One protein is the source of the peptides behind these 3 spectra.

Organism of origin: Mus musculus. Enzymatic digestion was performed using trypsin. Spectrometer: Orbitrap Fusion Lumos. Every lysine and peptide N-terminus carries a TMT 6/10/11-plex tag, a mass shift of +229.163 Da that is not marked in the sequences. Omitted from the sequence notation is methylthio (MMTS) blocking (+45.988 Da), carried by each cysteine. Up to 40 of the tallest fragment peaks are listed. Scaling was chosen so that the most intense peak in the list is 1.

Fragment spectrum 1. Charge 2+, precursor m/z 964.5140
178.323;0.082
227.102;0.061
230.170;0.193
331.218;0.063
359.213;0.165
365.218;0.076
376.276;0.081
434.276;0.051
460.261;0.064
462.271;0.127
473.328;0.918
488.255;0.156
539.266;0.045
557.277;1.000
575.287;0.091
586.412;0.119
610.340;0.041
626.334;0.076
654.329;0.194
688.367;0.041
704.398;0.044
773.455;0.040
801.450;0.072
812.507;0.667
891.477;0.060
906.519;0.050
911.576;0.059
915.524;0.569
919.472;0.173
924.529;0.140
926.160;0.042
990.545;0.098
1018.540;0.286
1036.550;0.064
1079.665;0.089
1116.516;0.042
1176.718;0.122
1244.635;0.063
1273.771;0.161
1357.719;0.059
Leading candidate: EES(ph)PPPAVPEIPK
Chance of being right: 0.99
Other candidates: none
Ions assigned: 227.102 int PE | 230.170 intact tag | 331.218 a1 | 359.213 b1 | 365.218 int PPAV | 376.276 y1 | 460.261 a2 | 462.271 int PPPAV | 473.328 y2 | 488.255 b2 | 557.277 b3-H3PO4 | 586.412 y3 | 654.329 b4-H3PO4 | 812.507 y5 | 911.576 y6 | 915.524 parent-H3PO4^2 | 919.472 b7-H3PO4 | 1018.540 b8-H3PO4 | 1079.665 y8 | 1116.516 b8 | 1176.718 y9 | 1244.635 b10-H3PO4 | 1273.771 y10 | 1357.719 b11-H3PO4

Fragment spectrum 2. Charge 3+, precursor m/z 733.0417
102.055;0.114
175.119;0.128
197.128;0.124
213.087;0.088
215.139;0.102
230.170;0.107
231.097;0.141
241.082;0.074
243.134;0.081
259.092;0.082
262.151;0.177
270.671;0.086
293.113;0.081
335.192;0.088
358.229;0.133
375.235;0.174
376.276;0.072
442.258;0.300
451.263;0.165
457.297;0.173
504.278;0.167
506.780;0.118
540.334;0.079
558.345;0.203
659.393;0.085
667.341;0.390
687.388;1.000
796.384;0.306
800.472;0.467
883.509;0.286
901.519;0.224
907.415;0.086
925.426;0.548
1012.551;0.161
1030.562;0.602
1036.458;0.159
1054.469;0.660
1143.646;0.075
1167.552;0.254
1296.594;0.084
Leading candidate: QVTEITEIEEEYEISR
Chance of being right: 0.99
Other candidates: none
Ions assigned: 102.055 immonium E | 175.119 y1 | 197.128 int IT-H2O | 213.087 int TE-H2O | 215.139 int IT | 230.170 intact tag | 231.097 int TE | 241.082 int EE-H2O | 243.134 int EI | 259.092 int EE | 262.151 y2 | 293.113 int EY | 358.229 b1 | 375.235 y3 | 457.297 b2 | 504.278 y4 | 540.334 b3-H2O | 558.345 b3 | 659.393 a4 | 667.341 y5 | 687.388 b4 | 796.384 y6 | 800.472 b5 | 883.509 b6-H2O | 901.519 b6 | 907.415 y7-H2O | 925.426 y7 | 1012.551 b7-H2O | 1030.562 b7 | 1036.458 y8-H2O | 1054.469 y8 | 1143.646 b8 | 1167.552 y9 | 1296.594 y10

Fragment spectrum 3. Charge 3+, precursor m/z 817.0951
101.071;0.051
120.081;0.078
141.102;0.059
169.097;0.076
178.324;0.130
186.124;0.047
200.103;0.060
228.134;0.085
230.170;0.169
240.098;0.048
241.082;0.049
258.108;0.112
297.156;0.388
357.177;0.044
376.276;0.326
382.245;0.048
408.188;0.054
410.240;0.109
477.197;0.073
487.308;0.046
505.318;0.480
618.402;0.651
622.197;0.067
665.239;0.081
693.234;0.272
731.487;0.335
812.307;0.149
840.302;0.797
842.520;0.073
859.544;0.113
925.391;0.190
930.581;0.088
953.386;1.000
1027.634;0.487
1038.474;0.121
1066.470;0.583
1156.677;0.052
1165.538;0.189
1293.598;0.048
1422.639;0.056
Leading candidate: CY(ph)AFLLVQEPAQIIEK
Chance of being right: 0.99
Other candidates: none
Ions assigned: 101.071 immonium Q | 120.081 immonium F | 141.102 int PA-CO | 169.097 int PA | 200.103 int AQ | 228.134 int VQ | 230.170 intact tag | 240.098 int QE-H2O | 258.108 int QE | 297.156 int PAQ | 357.177 int VQE | 376.276 y1 | 410.240 int PAQI | 487.308 y2-H2O | 505.318 y2 | 618.402 y3 | 622.197 b2 | 665.239 a3 | 693.234 b3 | 731.487 y4 | 812.307 a4 | 840.302 b4 | 842.520 y5-NH3 | 859.544 y5 | 925.391 a5 | 930.581 y6 | 953.386 b5 | 1027.634 y7 | 1038.474 a6 | 1066.470 b6 | 1156.677 y8 | 1165.538 b7 | 1293.598 b8 | 1422.639 b9

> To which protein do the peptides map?
Titin (Ttn, A2ASS6).